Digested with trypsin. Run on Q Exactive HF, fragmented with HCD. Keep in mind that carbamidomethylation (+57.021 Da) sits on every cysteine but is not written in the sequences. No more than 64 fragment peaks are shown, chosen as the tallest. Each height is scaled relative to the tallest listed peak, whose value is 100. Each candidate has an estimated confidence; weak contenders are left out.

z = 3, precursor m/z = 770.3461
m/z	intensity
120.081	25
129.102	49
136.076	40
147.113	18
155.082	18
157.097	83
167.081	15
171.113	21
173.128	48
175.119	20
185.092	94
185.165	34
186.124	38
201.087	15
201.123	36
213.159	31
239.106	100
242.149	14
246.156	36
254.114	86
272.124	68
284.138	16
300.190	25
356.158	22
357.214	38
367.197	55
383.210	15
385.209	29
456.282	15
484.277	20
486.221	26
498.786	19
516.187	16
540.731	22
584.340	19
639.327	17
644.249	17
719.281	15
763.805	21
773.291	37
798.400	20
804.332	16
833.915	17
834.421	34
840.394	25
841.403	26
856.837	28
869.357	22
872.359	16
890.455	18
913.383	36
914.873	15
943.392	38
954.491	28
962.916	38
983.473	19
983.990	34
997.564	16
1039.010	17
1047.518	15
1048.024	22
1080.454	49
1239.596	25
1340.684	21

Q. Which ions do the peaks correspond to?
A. {"y_3": 356.16, "y_4": 516.19, "y_5": 644.25, "y_6": 773.29, "y_7": 872.36, "y_8": 943.39, "y_9": 1080.45, "y_9^2": 540.73, "y_13^2": 763.81, "y_15^2": 856.84, "y_16^2": 913.38, "y_17^2": 962.92, "b_2": 185.09, "b_3": 272.12, "b_4": 385.21, "b_5": 484.28, "y_2-H2O": 201.09, "y_12-H2O^2": 719.28, "b_2-H2O": 167.08, "b_3-H2O": 254.11, "b_4-H2O": 367.20, "a_2": 157.10, "a_4": 357.21, "a_5": 456.28, "AV internal": 171.11, "SI-CO internal": 173.13, "IV-CO internal": 185.17, "SI internal": 201.12, "IV internal": 213.16, "SIV internal": 300.19}

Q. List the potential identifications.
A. SPSIVLADADMEHAVEQCHEA (confidence 0.99)

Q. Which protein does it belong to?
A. Aldehyde dehydrogenase X, mitochondrial (ALDH1B1, P30837), residues 290 to 310.

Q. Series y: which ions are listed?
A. y3, y4, y5, y6, y7, y8, y9, y13, y15, y16 and y17.

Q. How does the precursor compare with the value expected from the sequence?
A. The mass error is +2.8 ppm, as the calculated m/z is 770.3439.

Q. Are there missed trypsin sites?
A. None present.